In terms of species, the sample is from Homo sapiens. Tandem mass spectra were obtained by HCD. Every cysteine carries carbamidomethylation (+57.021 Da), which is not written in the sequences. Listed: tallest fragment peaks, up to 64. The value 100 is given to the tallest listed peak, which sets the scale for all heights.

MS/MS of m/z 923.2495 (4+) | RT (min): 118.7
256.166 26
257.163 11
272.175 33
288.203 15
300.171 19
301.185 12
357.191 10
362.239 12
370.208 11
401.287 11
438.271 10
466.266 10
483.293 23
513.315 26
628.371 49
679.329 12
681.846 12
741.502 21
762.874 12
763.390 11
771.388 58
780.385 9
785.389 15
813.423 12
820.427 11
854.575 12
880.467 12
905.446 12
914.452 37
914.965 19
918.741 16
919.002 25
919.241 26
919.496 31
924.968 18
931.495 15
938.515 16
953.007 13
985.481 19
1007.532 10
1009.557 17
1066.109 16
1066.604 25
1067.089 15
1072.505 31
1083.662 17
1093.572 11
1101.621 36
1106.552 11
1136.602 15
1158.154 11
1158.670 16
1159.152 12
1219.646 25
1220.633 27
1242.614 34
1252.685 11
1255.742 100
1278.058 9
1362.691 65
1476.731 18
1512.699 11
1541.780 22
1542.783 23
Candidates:
- TAIKEQLDSSNSTIAILQTEKDKLELEITDSKK (probable, 90%)
Mods: none | Theoretical neutral mass: 3688.9622 Da | Mass error: +1.8 ppm | Share of listed intensity explained: 25% | Cleavages seen: 8 of 32 | Observed mass: 3688.969 Da
Peak annotations: 362.239 -> y(3), 679.329 -> b(13)-H2O^2+, 771.388 -> b(15)-H2O^2+, 780.385 -> b(15)^2+, 820.427 -> y(7), 880.467 -> y(15)-NH3^2+, 918.741 -> prec-H2O^4+, 919.002 -> prec-NH3^4+, 953.007 -> y(16)^2+, 1009.557 -> y(17)^2+, 1066.109 -> y(18)^2+, 1066.604 -> y(18)^2+ isotope, 1101.621 -> y(19)^2+, 1136.602 -> b(21)^2+, 1158.154 -> y(20)^2+, 1541.780 -> b(15)-H2O, 1542.783 -> b(15)-NH3